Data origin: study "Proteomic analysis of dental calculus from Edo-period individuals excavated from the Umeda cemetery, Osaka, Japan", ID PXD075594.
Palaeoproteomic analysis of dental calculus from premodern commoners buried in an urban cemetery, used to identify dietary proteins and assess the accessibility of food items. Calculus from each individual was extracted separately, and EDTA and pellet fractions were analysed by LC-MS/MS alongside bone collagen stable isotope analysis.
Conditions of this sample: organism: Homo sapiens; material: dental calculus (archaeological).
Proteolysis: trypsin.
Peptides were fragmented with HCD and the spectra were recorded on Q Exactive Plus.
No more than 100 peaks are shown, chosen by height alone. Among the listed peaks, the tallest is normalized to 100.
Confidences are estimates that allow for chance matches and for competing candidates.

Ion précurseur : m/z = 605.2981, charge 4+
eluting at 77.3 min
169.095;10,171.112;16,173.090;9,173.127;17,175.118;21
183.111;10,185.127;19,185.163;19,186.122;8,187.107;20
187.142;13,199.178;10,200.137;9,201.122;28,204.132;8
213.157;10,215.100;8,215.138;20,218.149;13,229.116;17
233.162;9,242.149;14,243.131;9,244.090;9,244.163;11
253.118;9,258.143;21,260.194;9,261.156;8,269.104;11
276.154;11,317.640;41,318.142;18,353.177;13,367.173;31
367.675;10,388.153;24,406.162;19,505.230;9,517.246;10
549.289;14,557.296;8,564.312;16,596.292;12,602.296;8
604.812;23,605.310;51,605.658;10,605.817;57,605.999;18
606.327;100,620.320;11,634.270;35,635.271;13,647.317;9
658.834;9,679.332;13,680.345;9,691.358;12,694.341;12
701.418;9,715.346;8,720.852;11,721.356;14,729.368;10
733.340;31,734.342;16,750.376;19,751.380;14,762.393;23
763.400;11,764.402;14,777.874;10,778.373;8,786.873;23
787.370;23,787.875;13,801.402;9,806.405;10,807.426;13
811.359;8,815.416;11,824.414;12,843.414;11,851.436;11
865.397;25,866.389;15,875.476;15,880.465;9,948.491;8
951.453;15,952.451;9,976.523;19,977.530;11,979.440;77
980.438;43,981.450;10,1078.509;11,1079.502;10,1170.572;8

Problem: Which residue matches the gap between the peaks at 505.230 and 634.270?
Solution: Observed difference: 129.040. Matching residue: glutamine (Q) with deamidation. Residue mass: 129.043.

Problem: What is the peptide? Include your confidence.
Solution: HMHVQ(+0.98)VIDDTAGHTLAAASSVEK
ID confidence: firm
Lower-ranked matches: none

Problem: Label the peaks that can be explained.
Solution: b5²⁺ at 317.640, b5 at 634.270, b6²⁺ at 367.173, b6 at 733.340, b3-H2O at 388.153, y16²⁺ 13C at 787.370, y8 at 762.393, y16²⁺ at 786.873, y2-H2O at 258.143, b3 at 406.162, y10 at 976.523, b5²⁺ 13C at 318.142, b6 13C at 734.342, y9 at 875.476, y5 at 549.289, y15-NH3²⁺ 13C at 721.356, b5 13C at 635.271, y16²⁺ 13C2 at 787.875, y7 at 691.358, y17²⁺ at 843.414, b2 at 269.104, y6 at 620.320, y10 13C at 977.530, y2 at 276.154, y15-NH3²⁺ at 720.852, y8 13C at 763.400, b6²⁺ 13C at 367.675, y16-H2O²⁺ at 777.874, b4²⁺ at 253.118, b4 at 505.230, y11²⁺ at 557.296, y16-H2O²⁺ 13C at 778.373

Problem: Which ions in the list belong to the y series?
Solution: y2, y5, y6, y7, y8, y9, y10, y11, y16 and y17.